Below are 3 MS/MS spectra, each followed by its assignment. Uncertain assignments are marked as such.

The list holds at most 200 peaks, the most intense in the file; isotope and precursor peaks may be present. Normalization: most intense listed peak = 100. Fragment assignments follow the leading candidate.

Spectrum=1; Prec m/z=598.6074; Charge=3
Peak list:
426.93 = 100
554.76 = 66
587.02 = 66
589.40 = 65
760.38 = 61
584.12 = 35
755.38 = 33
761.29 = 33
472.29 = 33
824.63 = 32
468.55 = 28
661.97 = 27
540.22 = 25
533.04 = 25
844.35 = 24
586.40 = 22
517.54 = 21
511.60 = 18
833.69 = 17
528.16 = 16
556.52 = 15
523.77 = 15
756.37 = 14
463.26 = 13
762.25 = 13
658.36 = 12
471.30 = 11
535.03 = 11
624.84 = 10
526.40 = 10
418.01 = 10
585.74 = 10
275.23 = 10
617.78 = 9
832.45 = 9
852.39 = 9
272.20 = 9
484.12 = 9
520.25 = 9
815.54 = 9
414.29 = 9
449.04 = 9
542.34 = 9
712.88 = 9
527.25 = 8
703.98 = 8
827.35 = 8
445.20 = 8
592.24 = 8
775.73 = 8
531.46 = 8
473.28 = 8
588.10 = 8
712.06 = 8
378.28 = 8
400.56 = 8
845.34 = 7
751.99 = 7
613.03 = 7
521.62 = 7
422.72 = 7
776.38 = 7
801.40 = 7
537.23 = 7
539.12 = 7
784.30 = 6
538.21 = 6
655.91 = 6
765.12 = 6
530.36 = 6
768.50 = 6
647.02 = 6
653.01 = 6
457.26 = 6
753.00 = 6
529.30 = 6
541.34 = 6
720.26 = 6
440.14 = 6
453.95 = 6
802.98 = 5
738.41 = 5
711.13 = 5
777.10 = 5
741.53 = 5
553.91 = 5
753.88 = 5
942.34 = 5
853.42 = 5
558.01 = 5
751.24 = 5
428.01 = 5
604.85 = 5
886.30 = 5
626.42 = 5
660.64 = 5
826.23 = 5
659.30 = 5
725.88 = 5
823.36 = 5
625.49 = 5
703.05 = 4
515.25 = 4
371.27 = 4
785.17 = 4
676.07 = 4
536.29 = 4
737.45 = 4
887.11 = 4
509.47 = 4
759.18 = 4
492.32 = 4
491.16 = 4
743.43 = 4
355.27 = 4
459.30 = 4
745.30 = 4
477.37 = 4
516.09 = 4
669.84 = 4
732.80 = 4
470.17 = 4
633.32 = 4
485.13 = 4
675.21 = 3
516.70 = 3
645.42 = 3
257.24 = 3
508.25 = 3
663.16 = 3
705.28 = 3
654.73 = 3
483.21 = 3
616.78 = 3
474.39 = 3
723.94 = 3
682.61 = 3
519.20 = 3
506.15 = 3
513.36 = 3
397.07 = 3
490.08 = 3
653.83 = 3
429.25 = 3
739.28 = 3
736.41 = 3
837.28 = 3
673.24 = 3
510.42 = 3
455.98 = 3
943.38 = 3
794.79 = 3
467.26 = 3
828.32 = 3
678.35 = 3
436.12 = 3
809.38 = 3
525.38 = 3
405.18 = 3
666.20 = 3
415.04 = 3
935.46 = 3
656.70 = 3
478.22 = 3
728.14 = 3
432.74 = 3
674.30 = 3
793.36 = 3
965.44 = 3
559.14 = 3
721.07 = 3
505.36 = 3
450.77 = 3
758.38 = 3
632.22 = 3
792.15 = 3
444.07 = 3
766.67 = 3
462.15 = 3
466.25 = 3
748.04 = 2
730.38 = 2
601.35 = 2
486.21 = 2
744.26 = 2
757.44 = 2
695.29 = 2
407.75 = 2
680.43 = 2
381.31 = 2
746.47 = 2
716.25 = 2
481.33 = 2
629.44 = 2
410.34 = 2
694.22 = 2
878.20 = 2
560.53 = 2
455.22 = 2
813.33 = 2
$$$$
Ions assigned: 272.20 -> y2 +PR, 371.27 -> y3 +V, 472.29 -> y4 +T, 601.35 -> y5 +E, 658.36 -> y6 +G, 755.38 -> y7 +P, 852.39 -> y8 +P, 426.93 -> y8++, 517.54 -> y9++ +T[Phospho], 624.84 -> y11++ +SQ, 833.69 -> y15++, 445.20 -> b4, 942.34 -> b8, 661.97 -> b12++, 528.16 -> b5-H2O, 844.35 -> b8-H3PO4, 471.30 -> b9-H3PO4++, 473.28 -> y4 isotope, 529.30 -> b5-H2O isotope, 659.30 -> y6 isotope, 756.37 -> y7 isotope, 845.34 -> b8-H3PO4 isotope, 853.42 -> y8 isotope, 943.38 -> b8 isotope
Interpretation: KSNDTSQT[Phospho]PPGETVPR (fair) / KSNDTS[Phospho]QTPPGETVPR (speculative)
Too few site-determining ions to place the modification firmly.
Source protein: Calpastatin (Cast, P51125)
Position in protein: 472-487

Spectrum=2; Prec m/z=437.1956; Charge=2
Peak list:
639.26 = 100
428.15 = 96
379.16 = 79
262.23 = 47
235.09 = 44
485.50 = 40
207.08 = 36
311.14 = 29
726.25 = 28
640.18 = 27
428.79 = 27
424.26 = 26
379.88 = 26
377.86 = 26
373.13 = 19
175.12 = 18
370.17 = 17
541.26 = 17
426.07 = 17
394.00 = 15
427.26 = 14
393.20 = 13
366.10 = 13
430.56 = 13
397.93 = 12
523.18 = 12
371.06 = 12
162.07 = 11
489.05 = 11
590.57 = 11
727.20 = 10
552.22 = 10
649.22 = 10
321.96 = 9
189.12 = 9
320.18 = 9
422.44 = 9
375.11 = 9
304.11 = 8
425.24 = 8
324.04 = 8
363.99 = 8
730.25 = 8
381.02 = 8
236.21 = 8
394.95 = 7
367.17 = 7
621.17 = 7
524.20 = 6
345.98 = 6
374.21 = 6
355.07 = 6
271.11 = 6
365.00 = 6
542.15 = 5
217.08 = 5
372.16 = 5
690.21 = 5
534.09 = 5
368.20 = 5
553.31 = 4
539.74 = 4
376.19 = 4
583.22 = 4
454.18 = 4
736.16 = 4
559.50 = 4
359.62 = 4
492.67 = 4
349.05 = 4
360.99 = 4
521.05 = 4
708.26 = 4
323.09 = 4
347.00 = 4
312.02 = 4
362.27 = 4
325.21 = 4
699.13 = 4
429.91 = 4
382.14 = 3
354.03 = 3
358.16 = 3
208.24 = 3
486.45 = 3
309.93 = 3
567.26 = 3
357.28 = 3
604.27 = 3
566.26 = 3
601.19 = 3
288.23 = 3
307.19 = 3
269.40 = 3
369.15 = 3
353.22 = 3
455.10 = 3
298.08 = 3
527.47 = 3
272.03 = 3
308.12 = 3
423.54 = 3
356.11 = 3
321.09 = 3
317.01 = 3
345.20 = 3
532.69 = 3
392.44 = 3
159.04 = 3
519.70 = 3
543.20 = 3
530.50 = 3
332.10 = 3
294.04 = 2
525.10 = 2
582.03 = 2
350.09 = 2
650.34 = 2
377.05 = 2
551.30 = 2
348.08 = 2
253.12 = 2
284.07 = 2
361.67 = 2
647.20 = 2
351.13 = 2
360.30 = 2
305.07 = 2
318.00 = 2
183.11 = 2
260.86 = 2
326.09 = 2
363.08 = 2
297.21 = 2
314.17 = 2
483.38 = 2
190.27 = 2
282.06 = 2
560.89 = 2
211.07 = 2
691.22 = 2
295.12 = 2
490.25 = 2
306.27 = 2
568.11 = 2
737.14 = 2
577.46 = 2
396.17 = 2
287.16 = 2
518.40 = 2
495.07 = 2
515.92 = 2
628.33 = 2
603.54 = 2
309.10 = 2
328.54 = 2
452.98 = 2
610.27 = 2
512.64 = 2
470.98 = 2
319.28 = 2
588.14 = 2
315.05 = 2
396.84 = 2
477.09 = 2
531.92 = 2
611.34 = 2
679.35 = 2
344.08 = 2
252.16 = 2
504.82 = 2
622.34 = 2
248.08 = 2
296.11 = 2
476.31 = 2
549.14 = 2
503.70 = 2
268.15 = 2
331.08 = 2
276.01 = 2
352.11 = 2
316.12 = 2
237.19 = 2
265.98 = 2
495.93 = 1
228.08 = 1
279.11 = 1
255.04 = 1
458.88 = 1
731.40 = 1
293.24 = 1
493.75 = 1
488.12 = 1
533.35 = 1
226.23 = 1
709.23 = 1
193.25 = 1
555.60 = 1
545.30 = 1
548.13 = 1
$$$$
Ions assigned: 175.12 -> y1 +R, 288.23 -> y2 +L, 552.22 -> y4 +S[Phospho]P, 639.26 -> y5 +S, 320.18 -> y5++, 726.25 -> y6 +S, 235.09 -> b2 +FS, 321.96 -> b3 +S, 489.05 -> b4 +S[Phospho], 541.26 -> y5-H3PO4, 304.11 -> b3-H2O, 601.19 -> b6-H3PO4, 207.08 -> a2, 428.15 -> precursor-H2O++, 542.15 -> y5-H3PO4 isotope, 553.31 -> y4 isotope, 640.18 -> y5 isotope, 727.20 -> y6 isotope
Interpretation: FSSS[Phospho]PLR (good)
Modified residues: phosphorylation on S4
Formula: C35H57N10O14P
Monoisotopic mass: 872.3793 Da
Order not fixed by the main ion series: none

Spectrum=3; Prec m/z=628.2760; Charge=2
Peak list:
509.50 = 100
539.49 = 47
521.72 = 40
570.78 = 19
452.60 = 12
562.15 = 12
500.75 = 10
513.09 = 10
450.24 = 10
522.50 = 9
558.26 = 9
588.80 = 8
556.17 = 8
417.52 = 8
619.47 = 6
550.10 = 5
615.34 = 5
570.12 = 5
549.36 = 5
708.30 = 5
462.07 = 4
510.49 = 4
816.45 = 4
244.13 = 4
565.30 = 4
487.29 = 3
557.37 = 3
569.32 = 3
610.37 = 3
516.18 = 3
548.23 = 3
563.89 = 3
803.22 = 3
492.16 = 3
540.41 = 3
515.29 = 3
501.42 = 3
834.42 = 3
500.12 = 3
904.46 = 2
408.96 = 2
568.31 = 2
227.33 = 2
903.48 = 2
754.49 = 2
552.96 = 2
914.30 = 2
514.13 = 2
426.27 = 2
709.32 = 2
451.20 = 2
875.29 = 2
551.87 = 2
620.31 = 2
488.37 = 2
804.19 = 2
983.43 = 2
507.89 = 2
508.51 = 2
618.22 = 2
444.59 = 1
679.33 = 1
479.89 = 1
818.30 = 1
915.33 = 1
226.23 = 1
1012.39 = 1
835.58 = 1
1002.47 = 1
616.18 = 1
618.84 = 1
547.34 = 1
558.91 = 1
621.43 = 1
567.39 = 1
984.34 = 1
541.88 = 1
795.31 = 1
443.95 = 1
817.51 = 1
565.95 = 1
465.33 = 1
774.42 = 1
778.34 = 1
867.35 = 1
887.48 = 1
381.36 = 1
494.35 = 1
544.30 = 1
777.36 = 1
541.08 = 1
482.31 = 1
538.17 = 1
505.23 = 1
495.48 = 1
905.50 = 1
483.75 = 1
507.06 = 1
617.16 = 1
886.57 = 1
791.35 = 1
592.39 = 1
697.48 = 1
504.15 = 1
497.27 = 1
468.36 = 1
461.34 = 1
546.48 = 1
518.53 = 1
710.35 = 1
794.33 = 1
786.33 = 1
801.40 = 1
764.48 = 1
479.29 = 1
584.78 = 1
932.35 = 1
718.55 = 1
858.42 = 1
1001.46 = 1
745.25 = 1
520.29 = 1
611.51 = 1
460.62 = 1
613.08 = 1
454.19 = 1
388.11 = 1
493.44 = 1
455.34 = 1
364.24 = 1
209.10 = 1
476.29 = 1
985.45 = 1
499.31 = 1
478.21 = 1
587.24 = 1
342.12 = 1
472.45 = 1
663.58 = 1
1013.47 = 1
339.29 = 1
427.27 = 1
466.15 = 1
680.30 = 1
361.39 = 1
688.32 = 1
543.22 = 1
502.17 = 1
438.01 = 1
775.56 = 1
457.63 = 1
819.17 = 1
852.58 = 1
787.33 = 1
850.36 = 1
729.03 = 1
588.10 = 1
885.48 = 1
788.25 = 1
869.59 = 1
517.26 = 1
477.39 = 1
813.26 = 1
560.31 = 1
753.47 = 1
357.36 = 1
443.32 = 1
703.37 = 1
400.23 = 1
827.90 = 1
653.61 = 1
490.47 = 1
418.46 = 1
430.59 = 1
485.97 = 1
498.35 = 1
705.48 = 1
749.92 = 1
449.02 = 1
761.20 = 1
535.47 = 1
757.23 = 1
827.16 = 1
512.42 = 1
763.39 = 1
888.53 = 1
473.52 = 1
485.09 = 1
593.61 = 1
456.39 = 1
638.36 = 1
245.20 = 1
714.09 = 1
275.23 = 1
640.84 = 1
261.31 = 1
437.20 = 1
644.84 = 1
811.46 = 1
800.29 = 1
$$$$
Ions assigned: 244.13 -> y2-H3PO4, 834.42 -> y7-H3PO4, 816.45 -> b7-H3PO4, 817.51 -> b7-H3PO4 isotope, 835.58 -> y7-H3PO4 isotope
Interpretation: RS[Phospho]LRHPSS[Phospho]R (tentative) / RSLRHPS[Phospho]S[Phospho]R (speculative)
Too few site-determining ions to place the modification firmly.
Source protein: Calcium-activated chloride channel regulator 4A (Clca4a, Q6Q473)
Position in protein: 690-698

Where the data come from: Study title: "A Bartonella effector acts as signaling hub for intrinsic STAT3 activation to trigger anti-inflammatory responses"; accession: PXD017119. The analysed material came from Mus musculus. Mouse dendritic-like JAWS II cells were induced to express GFP-fused Bartonella henselae effector BepD constructs. Phosphoproteomics was used to identify signaling changes, including STAT3 stimulation. Reduction/alkylation, Lys-C and trypsin digestion, C18 desalting, TiO2 phosphopeptide enrichment, LC-MS/MS on LTQ Orbitrap Elite. Recorded on LTQ Orbitrap Elite. Expect fragment mass errors of up to 0.5 m/z.